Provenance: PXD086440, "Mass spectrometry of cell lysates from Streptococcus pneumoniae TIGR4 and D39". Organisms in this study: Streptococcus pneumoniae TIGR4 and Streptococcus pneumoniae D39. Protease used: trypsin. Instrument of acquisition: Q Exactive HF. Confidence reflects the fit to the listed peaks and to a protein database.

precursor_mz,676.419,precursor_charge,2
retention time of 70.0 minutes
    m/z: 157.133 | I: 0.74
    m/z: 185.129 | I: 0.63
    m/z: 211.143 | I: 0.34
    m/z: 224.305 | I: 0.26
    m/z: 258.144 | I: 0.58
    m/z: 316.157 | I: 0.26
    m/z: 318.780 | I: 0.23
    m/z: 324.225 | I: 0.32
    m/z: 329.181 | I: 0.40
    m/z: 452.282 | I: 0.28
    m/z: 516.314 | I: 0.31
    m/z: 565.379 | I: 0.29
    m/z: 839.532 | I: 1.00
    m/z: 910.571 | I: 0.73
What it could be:
- LASGIAPIIQLQK, low, 45%
- LASGIAPIIQIQK, low, 45%
The I/L forms fit the peaks equally well.
Identified fragments for the leading candidate: 157.133 [a(2)] | 185.129 [b(2)] | 211.143 [int. PI] | 258.144 [y(2)-17] | 324.225 [int. PII] | 329.181 [b(4)] | 516.314 [y(4)] | 839.532 [y(7)] | 910.571 [y(8)]